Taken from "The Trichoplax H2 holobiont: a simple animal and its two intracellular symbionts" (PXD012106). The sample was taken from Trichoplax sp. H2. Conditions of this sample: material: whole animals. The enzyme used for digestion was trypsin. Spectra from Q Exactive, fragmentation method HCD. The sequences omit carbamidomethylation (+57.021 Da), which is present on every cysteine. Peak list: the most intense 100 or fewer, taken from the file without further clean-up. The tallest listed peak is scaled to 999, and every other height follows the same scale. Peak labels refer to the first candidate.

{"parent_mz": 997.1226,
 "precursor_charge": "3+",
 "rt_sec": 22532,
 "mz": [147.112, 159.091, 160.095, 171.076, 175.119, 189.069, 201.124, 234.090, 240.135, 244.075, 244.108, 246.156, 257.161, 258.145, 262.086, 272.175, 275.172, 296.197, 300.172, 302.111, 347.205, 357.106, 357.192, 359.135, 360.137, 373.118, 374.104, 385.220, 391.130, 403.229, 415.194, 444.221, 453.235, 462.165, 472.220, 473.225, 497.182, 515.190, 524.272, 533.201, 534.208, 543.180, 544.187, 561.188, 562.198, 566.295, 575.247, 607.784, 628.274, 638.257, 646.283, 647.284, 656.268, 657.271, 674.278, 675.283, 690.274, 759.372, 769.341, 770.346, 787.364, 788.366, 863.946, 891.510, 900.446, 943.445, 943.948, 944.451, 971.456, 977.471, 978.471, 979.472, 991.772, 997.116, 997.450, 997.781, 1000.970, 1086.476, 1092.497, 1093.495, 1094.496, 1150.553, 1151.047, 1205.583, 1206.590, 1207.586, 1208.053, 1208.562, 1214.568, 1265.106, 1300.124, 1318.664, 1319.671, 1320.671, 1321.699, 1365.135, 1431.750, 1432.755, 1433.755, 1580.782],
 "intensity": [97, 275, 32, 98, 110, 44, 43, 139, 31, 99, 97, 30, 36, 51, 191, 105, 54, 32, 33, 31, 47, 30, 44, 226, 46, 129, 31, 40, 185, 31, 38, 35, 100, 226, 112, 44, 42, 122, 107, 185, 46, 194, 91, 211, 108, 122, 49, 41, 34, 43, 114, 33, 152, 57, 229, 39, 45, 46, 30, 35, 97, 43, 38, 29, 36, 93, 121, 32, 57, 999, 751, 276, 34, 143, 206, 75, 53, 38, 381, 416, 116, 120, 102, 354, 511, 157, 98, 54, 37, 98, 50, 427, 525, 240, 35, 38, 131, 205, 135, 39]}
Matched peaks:
ion	m/z
y1 +K	147.112
y2 +Q	275.172
y3 +Q	403.229
y4 +Y	566.295
y7 +EFE	971.456
y8 +D	1086.476
y9 +K	1214.568
y9 2+	607.784
y15 2+	943.445
y16 2+ +D	1000.970
y18 2+ +WL	1150.553
y19 2+ +D	1208.053
y21 2+ +AL	1300.124
b2 +CT	262.086
b3 +E	391.130
b4 +A	462.165
b5 +L	575.247
b6 +D	690.274
y2-H2O	257.161
y2-NH3	258.145
y3-H2O	385.220
b2-H2O	244.075
b3-H2O	373.118
b16-NH3 2+	943.948
a2	234.090
parent 3+	997.116
NQTA internal	415.194
immonium W	159.091
immonium W iso1	160.095
b16-NH3 2+ iso1	944.451
parent 3+ iso1	997.450
parent 3+ iso2	997.781
y18 2+ iso1	1151.047
y19 2+ iso1	1208.562
Peptide call: CTEALDWLDKNQTAEKDEFEYQQK
Est. probability: 99%
PTMs: only the fixed ones | Chemical formula: C129H193N33O47S | Mass error: +0.4 ppm | Cleavages seen: 14 of 23 | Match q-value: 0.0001